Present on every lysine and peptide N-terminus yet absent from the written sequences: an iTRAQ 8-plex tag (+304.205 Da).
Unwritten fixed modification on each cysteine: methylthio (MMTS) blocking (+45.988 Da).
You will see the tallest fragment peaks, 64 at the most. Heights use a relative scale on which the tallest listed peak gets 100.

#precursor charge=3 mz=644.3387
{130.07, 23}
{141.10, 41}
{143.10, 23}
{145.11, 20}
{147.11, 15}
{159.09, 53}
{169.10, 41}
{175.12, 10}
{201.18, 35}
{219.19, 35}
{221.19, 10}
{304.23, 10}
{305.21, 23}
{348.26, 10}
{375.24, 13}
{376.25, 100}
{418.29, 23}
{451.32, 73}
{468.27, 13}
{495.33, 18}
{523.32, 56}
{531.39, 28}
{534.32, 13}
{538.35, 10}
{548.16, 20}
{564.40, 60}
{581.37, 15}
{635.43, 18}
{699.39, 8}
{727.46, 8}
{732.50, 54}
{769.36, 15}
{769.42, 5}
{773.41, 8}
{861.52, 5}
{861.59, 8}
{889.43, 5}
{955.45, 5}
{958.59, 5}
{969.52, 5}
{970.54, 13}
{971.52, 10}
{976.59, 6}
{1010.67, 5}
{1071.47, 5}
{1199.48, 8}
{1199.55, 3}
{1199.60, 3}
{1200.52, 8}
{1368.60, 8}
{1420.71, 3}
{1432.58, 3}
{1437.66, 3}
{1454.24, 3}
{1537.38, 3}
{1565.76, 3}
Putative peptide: AFPCWDEPAIK
Match probability: 99%
Modifications: only the fixed ones
Precursor error: +0.0 ppm
Explained intensity: 56%
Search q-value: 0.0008
Protein: Puromycin-sensitive aminopeptidase (NPEPPS, P55786)
Protein's organism: Homo sapiens
Fragment matches: 376.25: b1, 451.32: y1, 564.40: y2, 523.32: b2, 732.50: y4, 159.09: imm W, 141.10: int PA-CO, 169.10: int PA, 305.21: tag ion, 548.16: int PCWD, 495.33: a2, 769.36: b4, 348.26: a1, 861.52: y5, 955.45: b5

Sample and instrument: Taxon: Homo sapiens. Sample conditions: strain: Calu-3; material: cells. Protein cleavage by trypsin. The instrument was TripleTOF 5600.